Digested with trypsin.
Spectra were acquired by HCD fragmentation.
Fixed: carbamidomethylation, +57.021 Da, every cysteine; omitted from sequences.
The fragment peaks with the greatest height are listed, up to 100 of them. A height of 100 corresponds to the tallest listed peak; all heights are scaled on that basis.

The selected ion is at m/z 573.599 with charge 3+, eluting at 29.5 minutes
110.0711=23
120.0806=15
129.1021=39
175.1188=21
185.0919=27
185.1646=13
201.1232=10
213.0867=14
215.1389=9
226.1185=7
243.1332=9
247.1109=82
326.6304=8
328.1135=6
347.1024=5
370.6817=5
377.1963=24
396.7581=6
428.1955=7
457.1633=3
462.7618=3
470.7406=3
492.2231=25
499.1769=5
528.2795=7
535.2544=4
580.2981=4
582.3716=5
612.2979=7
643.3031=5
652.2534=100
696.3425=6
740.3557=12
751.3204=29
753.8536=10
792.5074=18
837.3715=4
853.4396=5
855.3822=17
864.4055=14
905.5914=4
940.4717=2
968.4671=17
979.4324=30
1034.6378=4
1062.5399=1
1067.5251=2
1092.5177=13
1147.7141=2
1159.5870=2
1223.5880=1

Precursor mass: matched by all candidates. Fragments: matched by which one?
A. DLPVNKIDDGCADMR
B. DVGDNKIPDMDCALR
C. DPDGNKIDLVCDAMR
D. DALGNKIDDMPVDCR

(C)

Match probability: 0.99
Assigned peaks: 175.1188: y1, 185.0919: a2, 213.0867: b2, 326.6304: y5++, 328.1135: b3, 347.1024: CDA internal, 370.6817: b7++, 377.1963: y3, 428.1955: b8++, 492.2231: y4, 499.1769: b5, 535.2544: y14+++, 652.2534: y5, 696.3425: y12++, 740.3557: b7, 751.3204: y6, 753.8536: y13++, 837.3715: b8-H2O, 855.3822: b8, 864.4055: y7, 940.4717: a9, 968.4671: b9, 979.4324: y8, 1092.5177: y9